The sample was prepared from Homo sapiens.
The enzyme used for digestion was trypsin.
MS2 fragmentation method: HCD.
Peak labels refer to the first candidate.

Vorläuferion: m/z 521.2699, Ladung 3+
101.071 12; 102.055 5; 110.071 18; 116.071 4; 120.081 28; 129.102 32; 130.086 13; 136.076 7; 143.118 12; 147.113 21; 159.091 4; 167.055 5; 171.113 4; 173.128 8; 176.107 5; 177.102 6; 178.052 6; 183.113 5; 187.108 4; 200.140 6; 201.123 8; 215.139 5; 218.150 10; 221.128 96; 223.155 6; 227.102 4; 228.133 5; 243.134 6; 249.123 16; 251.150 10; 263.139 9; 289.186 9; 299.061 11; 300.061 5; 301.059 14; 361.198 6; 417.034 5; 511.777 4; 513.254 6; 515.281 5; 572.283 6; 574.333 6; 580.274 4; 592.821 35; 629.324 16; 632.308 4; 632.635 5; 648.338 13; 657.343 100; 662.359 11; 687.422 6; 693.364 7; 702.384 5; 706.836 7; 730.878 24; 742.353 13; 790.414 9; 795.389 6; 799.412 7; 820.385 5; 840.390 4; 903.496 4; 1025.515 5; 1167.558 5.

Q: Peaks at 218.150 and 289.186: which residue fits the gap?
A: The distance between the peaks is 71.036, which fits the residue mass of alanine (A), 71.037.

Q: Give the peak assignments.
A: 101.071 Imm-Q; 102.055 Imm-E; 120.081 Imm-F; 129.102 y1-H2O; 130.086 y1-NH3; 143.118 internal LG-CO; 147.113 y1; 171.113 internal LG; 200.140 y2-H2O; 201.123 y2-NH3; 218.150 y2; 221.128 a2; 227.102 internal PE; 228.133 internal LGG; 249.123 b2; 289.186 y3; 515.281 y5; 592.821 y12^2+; 629.324 y7; 648.338 y13-H2O^2+; 657.343 y13^2+; 730.878 y14^2+

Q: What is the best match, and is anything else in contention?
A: TFESRAQLGGPEAAK
Posterior probability: 0.99

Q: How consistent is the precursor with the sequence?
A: The error is -1.1 ppm relative to the theoretical m/z of 521.2705.

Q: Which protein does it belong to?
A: Heat shock protein beta-1 (HSPB1, P04792), residues 184 to 198.

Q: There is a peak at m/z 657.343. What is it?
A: m/z 657.343 is assigned as y13^2+, that is, the last 13 residues (ESRAQLGGPEAAK), charge 2+.